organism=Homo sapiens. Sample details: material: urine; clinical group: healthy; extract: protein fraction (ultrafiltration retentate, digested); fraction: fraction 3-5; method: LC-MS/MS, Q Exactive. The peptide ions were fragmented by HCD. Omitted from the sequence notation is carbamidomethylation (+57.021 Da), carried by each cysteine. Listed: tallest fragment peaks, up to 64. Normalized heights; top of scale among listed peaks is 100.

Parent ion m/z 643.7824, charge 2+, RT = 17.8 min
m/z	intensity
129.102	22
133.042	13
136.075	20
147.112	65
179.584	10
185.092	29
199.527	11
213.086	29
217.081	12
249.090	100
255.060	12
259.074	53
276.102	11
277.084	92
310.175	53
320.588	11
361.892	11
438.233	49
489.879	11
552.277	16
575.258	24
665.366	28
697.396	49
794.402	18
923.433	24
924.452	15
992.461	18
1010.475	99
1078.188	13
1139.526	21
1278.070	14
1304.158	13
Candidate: M(ox)ESEELNGAYK
How sure: firm, 99%
Formula: C53H83N13O22S; Calculated monoisotopic mass: 1285.5496 Da; Intensity explained: 72%; Protein match: Osteopontin (SPP1, P10451); Protein positions: 193-203; Protein's organism: Homo sapiens; Observed mass: 1285.550 Da; Order not shown by the fragments: S3-E4, G8-A9
Peak identities:
147.11: y1
310.18: y2
438.23: y4
552.28: y5
665.37: y6
794.40: y7
1010.48: y9
1139.53: y10
277.08: b2
129.10: y1-H2O
992.46: y9-H2O
213.09: b2-CH4SO
259.07: b2-H2O
249.09: a2
217.08: internal ES
136.08: imm Y